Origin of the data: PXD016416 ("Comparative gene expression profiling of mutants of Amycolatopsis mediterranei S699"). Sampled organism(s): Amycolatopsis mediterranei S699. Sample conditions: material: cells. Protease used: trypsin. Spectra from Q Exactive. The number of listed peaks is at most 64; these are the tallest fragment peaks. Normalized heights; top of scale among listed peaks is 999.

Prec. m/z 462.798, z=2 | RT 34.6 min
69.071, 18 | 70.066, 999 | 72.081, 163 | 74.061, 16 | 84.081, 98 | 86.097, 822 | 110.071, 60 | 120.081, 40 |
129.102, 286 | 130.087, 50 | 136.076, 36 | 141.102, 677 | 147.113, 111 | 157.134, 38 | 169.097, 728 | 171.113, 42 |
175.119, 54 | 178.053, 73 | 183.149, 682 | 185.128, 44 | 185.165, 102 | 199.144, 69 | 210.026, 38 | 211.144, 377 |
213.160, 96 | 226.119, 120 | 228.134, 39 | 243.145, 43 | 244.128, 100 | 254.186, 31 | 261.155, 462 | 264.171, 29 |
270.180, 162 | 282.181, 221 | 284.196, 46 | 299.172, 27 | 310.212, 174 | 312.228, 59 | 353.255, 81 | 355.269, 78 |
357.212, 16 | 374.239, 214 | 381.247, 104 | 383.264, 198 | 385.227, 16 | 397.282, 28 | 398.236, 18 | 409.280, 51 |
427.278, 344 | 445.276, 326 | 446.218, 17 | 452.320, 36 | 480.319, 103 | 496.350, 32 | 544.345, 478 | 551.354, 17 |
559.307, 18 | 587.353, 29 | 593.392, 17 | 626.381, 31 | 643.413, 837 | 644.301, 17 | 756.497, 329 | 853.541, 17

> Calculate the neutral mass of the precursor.
First m/z − 1.00728, then × 2: 923.581 Da.

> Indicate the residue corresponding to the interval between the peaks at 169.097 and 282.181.
Gap of 113.084 observed, consistent with residue mass 113.084 for leucine or isoleucine (L/I).

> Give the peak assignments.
{"imm(P)": 70.066, "imm(V)": 72.081, "imm(K-NH3)": 84.081, "imm(L/I)": 86.097, "y1-H2O": 129.102, "y1-NH3": 130.087, "a2": 141.102, "y1": 147.113, "internal-AI-CO": 157.134, "b2": 169.097, "internal-VA": 171.113, "internal-PI-CO": 183.149, "internal-AI": 185.128, "internal-IV-CO": 185.165, "internal-VV": 199.144, "internal-PI": 211.144, "internal-IV": 213.160, "internal-IN": 228.134, "y2-H2O": 243.145, "y2-NH3": 244.128, "a3": 254.186, "y2": 261.155, "b3-H2O": 264.171, "internal-VVA": 270.180, "b3": 282.181, "internal-VAI": 284.196, "internal-AIN": 299.172, "internal-PIV": 310.212, "internal-IVV": 312.228, "a4": 353.255, "y3-NH3": 357.212, "y3": 374.239, "b4": 381.247, "internal-IVVA": 383.264, "internal-VAIN": 398.236, "internal-PIVV": 409.280, "y8^2": 427.278, "y4": 445.276, "a5": 452.320, "b5": 480.319, "y5": 544.345, "b6": 551.354, "y6-NH3": 626.381, "y6": 643.413, "y7": 756.497, "y8": 853.541}

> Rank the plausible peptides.
APIVVAINK (prob. 99%)